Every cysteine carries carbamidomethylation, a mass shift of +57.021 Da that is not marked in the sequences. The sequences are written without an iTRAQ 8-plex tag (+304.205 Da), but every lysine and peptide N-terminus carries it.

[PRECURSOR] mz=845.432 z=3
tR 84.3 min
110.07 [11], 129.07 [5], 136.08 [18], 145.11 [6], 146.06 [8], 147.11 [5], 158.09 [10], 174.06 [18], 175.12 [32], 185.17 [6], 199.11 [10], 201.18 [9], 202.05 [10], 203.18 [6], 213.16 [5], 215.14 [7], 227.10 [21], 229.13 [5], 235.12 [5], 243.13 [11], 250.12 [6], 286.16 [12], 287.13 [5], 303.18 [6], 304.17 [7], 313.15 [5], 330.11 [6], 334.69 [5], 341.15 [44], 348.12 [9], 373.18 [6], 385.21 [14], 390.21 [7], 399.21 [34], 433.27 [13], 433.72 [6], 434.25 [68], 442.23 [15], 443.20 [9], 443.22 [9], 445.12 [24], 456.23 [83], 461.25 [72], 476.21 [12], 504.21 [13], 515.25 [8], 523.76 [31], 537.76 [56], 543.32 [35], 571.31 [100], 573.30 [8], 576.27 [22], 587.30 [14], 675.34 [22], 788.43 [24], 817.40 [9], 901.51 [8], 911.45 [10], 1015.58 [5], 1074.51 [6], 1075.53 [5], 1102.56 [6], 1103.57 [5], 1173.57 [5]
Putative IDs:
1) EHPENYVLEW[+31.9898]LLVDASGAR 0.90
PTMs: dioxidation on W10 | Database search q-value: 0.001 | Stretches of unproven order: L8-W10, G17-A18
Identified fragments: {"175.12": "y(1)", "303.18": "y(3)", "390.21": "y(4)", "461.25": "y(5)", "576.27": "y(6)", "675.34": "y(7)", "788.43": "y(8)", "901.51": "y(9)", "434.25": "b(1)", "571.31": "b(2)", "286.16": "b(2)^2", "334.69": "b(3)^2", "399.21": "b(4)^2", "911.45": "b(5)", "456.23": "b(5)^2", "1074.51": "b(6)", "537.76": "b(6)^2", "1173.57": "b(7)", "587.30": "b(7)^2", "817.40": "b(10)^2", "158.09": "y(1)-NH3", "229.13": "y(2)-NH3", "373.18": "y(4)-NH3", "1102.56": "y(10)-NH3", "543.32": "a(2)", "129.07": "int. GA", "185.17": "int. VL-CO", "199.11": "int. PE-CO", "213.16": "int. VL", "215.14": "int. LE-CO", "227.10": "int. PE", "235.12": "int. HP", "243.13": "int. LE", "287.13": "int. ASGA", "330.11": "int. EW[+31.9898]-H2O", "341.15": "int. PEN", "348.12": "int. EW[+31.9898]", "504.21": "int. PENY", "110.07": "imm H", "136.08": "imm Y", "1075.53": "b(6) isotope", "1103.57": "y(10)-NH3 isotope"}

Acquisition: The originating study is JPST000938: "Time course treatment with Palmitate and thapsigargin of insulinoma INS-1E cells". The sample was prepared from Rattus rattus. The sample: material: INS-1E insulinoma cells; strain: INS-1E. Digestion of the proteins employed trypsin. Mass spectrometer LTQ Orbitrap Velos, fragmentation HCD.